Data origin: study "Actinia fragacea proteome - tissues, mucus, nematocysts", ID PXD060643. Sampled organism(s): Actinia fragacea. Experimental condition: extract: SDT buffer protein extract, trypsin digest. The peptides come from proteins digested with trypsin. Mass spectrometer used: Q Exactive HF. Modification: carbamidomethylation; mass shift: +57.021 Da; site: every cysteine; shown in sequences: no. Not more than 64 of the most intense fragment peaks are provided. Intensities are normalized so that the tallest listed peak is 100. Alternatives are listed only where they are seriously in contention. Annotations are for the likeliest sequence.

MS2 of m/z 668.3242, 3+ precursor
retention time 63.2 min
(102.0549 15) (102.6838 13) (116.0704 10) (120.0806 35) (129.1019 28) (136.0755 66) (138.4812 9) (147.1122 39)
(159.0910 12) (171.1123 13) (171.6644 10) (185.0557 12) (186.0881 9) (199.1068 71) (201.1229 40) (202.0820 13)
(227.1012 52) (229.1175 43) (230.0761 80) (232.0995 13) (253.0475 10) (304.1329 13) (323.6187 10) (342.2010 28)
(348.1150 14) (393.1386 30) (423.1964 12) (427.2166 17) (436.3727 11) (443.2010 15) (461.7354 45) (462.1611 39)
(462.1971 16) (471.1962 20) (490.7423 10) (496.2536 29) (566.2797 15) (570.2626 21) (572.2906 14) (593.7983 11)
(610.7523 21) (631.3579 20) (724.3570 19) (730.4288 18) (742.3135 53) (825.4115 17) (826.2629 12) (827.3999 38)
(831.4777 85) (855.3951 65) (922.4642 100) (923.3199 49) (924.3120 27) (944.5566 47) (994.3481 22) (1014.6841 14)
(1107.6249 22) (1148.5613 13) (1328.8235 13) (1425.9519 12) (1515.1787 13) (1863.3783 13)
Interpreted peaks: 147.1122 (y1 +K); 496.2536 (y3 +WY); 724.3570 (y5 +ID); 825.4115 (y6 +T); 922.4642 (y7 +P); 461.7354 (y7^2); 1148.5613 (y9 +PE); 471.1962 (b4); 570.2626 (b5 +V); 742.3135 (b7 +DG); 855.3951 (b8 +I); 129.1019 (y1-H2O); 443.2010 (a4); 827.3999 (a8); 423.1964 (int. DAHV); 427.2166 (int. PTID); 102.0549 (immonium E); 120.0806 (immonium F); 136.0755 (immonium Y); 159.0910 (immonium W)
Peptide: FDAHVDGIPEPTIDWYK
Confidence in the match: 99%
Mods: none | Precursor error: +1.8 ppm | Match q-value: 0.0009 | Protein: Titin-like isoform X3 (LOC116288075, A0A6P8HDK5) | Precursor neutral mass: 2001.951 Da
Probable second peptide in the scan: DNYLTVEEIIK, charge 2, m/z 668.85; its peaks: 230.0761 (b2); 393.1386 (b3); 730.4288 (y6); 831.4777 (y7); 944.5566 (y8); 1107.6249 (y9)